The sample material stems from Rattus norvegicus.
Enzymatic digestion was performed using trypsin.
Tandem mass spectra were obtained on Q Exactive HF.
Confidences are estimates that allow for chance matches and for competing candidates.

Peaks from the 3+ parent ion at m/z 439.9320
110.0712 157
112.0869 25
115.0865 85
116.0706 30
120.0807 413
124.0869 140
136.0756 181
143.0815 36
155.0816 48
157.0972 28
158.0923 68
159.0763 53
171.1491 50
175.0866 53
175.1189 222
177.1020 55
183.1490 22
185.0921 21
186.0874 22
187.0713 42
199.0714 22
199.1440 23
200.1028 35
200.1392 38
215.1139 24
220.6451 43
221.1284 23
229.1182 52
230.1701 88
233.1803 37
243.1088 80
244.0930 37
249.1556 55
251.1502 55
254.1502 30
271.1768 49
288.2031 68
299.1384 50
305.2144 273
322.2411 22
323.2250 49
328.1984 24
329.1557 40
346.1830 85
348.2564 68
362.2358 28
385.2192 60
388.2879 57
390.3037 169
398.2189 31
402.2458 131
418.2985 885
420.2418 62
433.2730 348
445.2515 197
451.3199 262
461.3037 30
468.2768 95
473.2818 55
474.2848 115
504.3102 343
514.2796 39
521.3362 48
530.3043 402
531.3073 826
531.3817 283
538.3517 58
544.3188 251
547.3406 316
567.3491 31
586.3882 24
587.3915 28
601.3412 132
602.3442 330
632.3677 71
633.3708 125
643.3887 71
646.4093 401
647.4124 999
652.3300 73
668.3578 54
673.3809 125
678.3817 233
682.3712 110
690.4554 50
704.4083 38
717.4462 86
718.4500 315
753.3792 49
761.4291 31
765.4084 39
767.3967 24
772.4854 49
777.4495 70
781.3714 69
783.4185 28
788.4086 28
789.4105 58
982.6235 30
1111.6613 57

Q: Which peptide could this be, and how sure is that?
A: (tmtpro)-LLDAAGANLR, probability 99%

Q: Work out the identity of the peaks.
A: 112.0869 = Imm-R-NH3 | 158.0923 = y1-NH3 | 175.1189 = y1 | 200.1028 = int. AAG | 243.1088 = int. GAN | 271.1768 = y2-NH3 | 288.2031 = y2 | 305.2144 = tag ion | 385.2192 = y3-NH3 | 390.3037 = a1 | 402.2458 = y3 | 418.2985 = b1 | 473.2818 = y4 | 530.3043 = y5 | 531.3817 = b2 | 601.3412 = y6 | 646.4093 = b3 | 717.4462 = b4

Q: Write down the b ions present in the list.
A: b1, b2, b3 and b4.